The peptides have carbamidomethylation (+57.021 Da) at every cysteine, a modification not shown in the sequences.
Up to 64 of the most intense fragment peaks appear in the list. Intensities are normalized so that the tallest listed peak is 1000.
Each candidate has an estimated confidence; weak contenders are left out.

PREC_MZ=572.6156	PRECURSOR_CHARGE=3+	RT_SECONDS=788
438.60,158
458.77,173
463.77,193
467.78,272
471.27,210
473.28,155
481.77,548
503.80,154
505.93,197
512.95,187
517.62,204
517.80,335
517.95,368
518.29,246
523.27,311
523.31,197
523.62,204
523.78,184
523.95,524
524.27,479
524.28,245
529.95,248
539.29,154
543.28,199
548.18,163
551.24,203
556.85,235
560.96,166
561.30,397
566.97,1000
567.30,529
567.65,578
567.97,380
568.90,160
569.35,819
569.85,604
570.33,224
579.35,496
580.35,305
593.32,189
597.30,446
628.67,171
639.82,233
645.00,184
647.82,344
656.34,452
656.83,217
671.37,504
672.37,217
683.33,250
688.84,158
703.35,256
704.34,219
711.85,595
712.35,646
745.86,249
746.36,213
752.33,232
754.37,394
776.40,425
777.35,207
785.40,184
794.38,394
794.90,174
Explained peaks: 683.33: y5, 754.37: y6, 688.84: y12(2+), 745.86: y13(2+), 794.38: y14(2+), 471.27: b4, 671.37: b6, 481.77: b9(2+), 597.30: b11(2+), 647.82: b12(2+), 711.85: b13(2+), 523.27: y4 or y9(2+), 566.97: parent-H2O(3+), 672.37: b6 iso1
Candidate: KPNMVTPGHACTQKF, 0.99
Precursor mass error: -2.0 ppm
Share of listed intensity explained: 28%
Cleavages seen: 10 of 14
From protein: Fructose-bisphosphate aldolase A (ALDOA, P04075)
Residues: 230-244
Observed mass: 1714.825 Da

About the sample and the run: Species: Homo sapiens. Experimental condition: material: neural retina; clinical group: healthy (no visual impairment). Digested with chymotrypsin. Mass spectrometer: timsTOF Pro 2. The fragment scans are low resolution (about ±0.5 m/z).